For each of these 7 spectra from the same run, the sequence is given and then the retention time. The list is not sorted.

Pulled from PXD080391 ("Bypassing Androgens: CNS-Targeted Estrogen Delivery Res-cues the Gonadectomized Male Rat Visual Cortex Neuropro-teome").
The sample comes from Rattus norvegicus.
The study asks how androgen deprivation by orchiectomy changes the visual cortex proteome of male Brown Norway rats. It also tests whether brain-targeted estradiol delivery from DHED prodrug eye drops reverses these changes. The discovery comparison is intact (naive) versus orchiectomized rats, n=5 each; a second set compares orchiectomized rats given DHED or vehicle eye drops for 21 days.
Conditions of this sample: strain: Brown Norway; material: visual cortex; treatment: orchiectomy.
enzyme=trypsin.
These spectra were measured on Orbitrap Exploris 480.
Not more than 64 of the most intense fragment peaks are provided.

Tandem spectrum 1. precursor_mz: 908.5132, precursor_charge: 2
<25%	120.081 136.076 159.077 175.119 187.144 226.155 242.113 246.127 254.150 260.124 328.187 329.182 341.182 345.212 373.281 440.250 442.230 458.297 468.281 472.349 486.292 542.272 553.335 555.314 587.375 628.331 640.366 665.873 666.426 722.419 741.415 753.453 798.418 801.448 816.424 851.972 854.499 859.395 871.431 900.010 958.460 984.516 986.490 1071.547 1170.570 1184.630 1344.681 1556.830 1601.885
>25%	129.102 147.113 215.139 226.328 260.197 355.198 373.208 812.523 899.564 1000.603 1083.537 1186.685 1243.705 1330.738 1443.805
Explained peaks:
129.10 → y1-H2O
147.11 → y1
159.08 → internal-TG
187.14 → a2
215.14 → b2
226.16 → internal-PK
242.11 → internal-TGT-H2O
254.15 → b3-H2O
260.12 → internal-TGT
260.20 → y2
328.19 → internal-DVI
341.18 → internal-PKD
345.21 → a4
355.20 → b4-H2O
373.21 → b4
373.28 → y3
440.25 → internal-PKDV
458.30 → a5
468.28 → b5-H2O
472.35 → y4
486.29 → b5
553.34 → internal-PKDVI
555.31 → b6-H2O
587.38 → y5
665.87 → y12^2
722.42 → y13^2
798.42 → b8-H2O
801.45 → y15^2
812.52 → y7
816.42 → b8
851.97 → y16^2
899.56 → y8
986.49 → b10-H2O
1000.60 → y9
1083.54 → b11-H2O
1186.69 → y10
1243.71 → y11
1330.74 → y12
1344.68 → b13
1556.83 → b15
1601.89 → y15
Peptide: LTGTLSGWTSPKDVILK
Probability correct: 99%
Other contenders: none found
Retention time: 67.7 min

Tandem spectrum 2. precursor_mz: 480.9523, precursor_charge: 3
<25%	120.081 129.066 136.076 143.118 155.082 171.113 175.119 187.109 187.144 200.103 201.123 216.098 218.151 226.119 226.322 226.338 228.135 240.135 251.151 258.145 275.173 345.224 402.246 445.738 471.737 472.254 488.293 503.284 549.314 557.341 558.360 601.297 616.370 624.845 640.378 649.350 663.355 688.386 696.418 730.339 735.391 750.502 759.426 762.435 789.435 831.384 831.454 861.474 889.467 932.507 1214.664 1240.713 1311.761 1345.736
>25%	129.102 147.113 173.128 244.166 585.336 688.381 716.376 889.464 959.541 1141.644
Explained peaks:
120.08 → imm. F
129.10 → b2^2
175.12 → y1
228.14 → internal-GGI
345.22 → y3
402.25 → y4
549.31 → y5
663.36 → y6
Peptide: KKHLGTLNFGGIR
Probability correct: 99%
Other contenders: none found
Retention time: 32.9 min

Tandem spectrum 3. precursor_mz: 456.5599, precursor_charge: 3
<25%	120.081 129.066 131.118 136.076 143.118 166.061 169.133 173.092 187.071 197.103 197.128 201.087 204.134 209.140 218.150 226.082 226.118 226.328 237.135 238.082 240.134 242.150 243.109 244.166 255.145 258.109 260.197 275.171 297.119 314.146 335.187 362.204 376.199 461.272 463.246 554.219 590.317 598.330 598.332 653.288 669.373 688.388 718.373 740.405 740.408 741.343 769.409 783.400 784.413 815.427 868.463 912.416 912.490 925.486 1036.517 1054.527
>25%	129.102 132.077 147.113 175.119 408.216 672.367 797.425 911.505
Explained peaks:
129.10 → y1-H2O
147.11 → y1
173.09 → y4-NH3^2
204.13 → y2
226.08 → b2-NH3
243.11 → b2
258.11 → internal-AEG
275.17 → y3
297.12 → b3-NH3
314.15 → b3
335.19 → y7^2
362.20 → y4
461.27 → y5
463.25 → y11^2
554.22 → b6-NH3
598.33 → y6
669.37 → y7
740.41 → y8
797.43 → y9
868.46 → y10
925.49 → y11
1036.52 → y12-H2O
1054.53 → y12
Peptide: NQAEGAGAAHVSAGK
Probability correct: 99%
Other contenders: none found
Retention time: 17.0 min

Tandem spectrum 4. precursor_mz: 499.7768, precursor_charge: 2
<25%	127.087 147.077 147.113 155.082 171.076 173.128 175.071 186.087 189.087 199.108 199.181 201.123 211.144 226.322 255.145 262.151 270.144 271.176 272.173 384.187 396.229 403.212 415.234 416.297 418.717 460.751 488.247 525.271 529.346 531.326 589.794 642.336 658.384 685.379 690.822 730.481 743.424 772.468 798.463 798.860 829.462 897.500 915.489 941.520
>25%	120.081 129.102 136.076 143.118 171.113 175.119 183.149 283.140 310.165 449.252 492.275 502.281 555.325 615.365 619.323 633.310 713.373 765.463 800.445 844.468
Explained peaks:
171.11 → a2
175.12 → y1
199.11 → b2
255.15 → y2-NH3
272.17 → y2
283.14 → internal-PGQ
384.19 → b4
403.21 → y3
449.25 → y8^2
502.28 → y4
615.37 → y5
743.42 → y6
800.45 → y7
897.50 → y8
Peptide: TPGQIVMPR
Probability correct: 99%
Other contenders: none found
Retention time: 41.0 min

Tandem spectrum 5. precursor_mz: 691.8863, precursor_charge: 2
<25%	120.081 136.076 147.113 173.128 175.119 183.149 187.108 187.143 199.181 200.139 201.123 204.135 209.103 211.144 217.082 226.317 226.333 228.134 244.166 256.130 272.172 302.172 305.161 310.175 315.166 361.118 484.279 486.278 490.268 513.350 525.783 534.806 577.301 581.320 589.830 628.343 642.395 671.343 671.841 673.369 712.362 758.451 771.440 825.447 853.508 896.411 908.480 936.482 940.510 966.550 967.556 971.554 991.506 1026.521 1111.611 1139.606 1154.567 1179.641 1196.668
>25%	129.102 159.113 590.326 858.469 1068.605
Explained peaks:
129.10 → y1-H2O
147.11 → y1
159.11 → a2
173.13 → internal-IS-CO
183.15 → internal-PI-CO
187.11 → b2
200.14 → internal-VQ-CO
201.12 → internal-IS
211.14 → internal-PI
217.08 → internal-SE
228.13 → internal-VQ
244.17 → y2
315.17 → b3
486.28 → y8^2
513.35 → y4
534.81 → y9^2
589.83 → y10-H2O^2
590.33 → y10-NH3^2
642.40 → y5
712.36 → internal-PISEER
771.44 → y6
858.47 → y7
971.55 → y8
1026.52 → b9
1068.61 → y9
1111.61 → a10
1139.61 → b10
1179.64 → y10-NH3
1196.67 → y10
Peptide: SVQPISEERIPK
Probability correct: 99%
Other contenders: none found
Retention time: 36.4 min

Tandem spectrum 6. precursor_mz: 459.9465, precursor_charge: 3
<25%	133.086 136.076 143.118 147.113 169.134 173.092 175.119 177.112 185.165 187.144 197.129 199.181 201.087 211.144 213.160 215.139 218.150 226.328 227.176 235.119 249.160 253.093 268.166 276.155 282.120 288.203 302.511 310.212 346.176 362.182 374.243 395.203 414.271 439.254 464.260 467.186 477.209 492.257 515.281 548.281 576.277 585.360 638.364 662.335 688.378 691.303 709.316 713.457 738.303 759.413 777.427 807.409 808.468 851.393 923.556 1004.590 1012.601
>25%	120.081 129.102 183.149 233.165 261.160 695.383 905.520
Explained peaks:
120.08 → imm. F
129.10 → y1-H2O
147.11 → y1
169.13 → internal-VP-CO
183.15 → internal-PL-CO
185.17 → internal-IV-CO
197.13 → internal-VP
199.18 → internal-LI-CO
211.14 → internal-PL
213.16 → internal-IV
218.15 → y2
227.18 → internal-LI
233.17 → a2
235.12 → internal-HP
261.16 → b2
268.17 → internal-PLG
282.12 → internal-GSH
310.21 → internal-IVP
374.24 → b3
395.20 → internal-LGSH
414.27 → y4
492.26 → internal-PLGSH
638.36 → y6
695.38 → y7
808.47 → y8
905.52 → y9
1004.59 → y10
Peptide: FLIVPLGSHPVAK
Probability correct: 99%
Other contenders: none found
Probably co-isolated: ELHDVDLAEVKPLVEK [z=4] - y2 276.16, y5 585.36, b6 709.32, y6 713.46, y9 1012.60
Retention time: 57.5 min

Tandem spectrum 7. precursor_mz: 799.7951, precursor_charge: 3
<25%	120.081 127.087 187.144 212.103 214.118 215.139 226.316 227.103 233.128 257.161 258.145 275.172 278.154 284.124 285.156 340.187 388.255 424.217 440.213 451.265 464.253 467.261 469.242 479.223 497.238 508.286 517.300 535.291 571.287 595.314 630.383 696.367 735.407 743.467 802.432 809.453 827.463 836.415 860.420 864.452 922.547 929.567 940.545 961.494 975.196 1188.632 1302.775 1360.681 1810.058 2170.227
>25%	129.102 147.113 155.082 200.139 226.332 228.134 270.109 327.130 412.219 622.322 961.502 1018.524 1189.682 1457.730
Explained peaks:
120.08 → imm. F
129.10 → y1-H2O
147.11 → y1
200.14 → a2
212.10 → internal-GPG
228.13 → b2
257.16 → y2-H2O
258.15 → y2-NH3
275.17 → y2
388.26 → y3
424.22 → b4-NH3
451.27 → internal-PGPAK
517.30 → y4
571.29 → b5-NH3
630.38 → y5
743.47 → y6
929.57 → y8
1189.68 → y10
1302.78 → y11
1810.06 → y17
2170.23 → y20
Peptide: QVVNFGPGPAKLPYSVLLEIQK
Probability correct: 90%
Other contenders: none found
Retention time: 86.4 min